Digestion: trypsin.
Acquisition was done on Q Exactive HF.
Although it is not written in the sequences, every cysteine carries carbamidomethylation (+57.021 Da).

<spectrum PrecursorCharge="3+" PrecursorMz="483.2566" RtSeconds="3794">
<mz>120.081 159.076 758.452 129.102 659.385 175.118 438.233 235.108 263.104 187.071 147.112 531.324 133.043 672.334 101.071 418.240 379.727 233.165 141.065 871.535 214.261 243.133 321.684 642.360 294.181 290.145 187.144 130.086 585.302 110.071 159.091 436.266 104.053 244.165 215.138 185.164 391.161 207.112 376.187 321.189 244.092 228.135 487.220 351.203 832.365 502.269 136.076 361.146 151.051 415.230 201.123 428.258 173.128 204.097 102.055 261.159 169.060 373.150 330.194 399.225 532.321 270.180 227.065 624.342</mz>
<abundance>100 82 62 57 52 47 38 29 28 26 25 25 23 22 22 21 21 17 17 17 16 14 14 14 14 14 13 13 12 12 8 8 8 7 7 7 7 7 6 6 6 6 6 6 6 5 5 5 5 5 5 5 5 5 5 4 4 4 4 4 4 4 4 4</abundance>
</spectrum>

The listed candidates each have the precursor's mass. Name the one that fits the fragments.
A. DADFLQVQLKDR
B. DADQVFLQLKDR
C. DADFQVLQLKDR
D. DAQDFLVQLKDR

D. The b and y ions that match come to 9 for A, 7 for B, 9 for C and 11 for D.

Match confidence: confident, 99%
What each peak is: 101.071 Q immonium | 120.081 F immonium | 159.076 a2 | 169.060 b2-H2O | 175.118 y1 | 187.071 b2 | 228.135 internal-VQ | 233.165 internal-FL-CO | 235.108 internal-DF-CO | 244.092 internal-QD | 261.159 internal-FL | 263.104 internal-DF | 290.145 y2 | 321.189 y5-H2O²⁺ | 321.684 y5-NH3²⁺ | 330.194 y5²⁺ | 376.187 internal-DFL | 379.727 y6²⁺ | 391.161 internal-QDF | 418.240 y3 | 436.266 y7²⁺ | 531.324 y4 | 642.360 y5-NH3 | 659.385 y5 | 758.452 y6 | 871.535 y7